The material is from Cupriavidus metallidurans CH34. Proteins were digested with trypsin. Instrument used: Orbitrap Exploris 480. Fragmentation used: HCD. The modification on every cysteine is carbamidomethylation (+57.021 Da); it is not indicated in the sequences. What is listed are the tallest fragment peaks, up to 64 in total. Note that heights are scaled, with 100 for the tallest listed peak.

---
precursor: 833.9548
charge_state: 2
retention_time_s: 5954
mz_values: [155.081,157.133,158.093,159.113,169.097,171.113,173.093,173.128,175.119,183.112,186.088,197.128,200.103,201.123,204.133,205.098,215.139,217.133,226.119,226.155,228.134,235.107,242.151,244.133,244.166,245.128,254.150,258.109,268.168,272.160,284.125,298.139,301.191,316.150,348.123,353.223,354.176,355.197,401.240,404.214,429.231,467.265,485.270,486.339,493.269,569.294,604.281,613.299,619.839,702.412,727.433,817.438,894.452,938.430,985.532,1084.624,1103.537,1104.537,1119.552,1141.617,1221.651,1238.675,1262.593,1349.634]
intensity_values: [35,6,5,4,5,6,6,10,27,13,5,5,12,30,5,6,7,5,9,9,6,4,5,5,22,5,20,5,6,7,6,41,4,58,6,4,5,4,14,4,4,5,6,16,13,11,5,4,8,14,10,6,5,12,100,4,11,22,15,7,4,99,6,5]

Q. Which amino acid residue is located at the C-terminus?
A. Arginine, i.e. R.

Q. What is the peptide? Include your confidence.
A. VTDIPGVPADTDLVVR (0.99)

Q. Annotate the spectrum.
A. y9 at 985.532 | y12 at 1238.675 | b3 at 316.150 | b3-H2O at 298.139 | internal PG at 155.081 | b2 at 201.123 | y1 at 175.119 | internal PGV at 254.150 | y4 at 486.339 | y6 at 702.412 | a4 at 401.240 | b2-H2O at 183.112 | y9++ at 493.269 | a2 at 173.128 | y12++ at 619.839 | y11 at 1141.617 | internal PAD at 284.125 | y7 at 817.438 | internal VP at 197.128 | internal PA at 169.097 | y1-NH3 at 158.093 | b4 at 429.231 | y12-NH3 at 1221.651

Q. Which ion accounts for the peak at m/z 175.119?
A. At m/z 175.119: y1, corresponding to the last residue (R), charge 1+.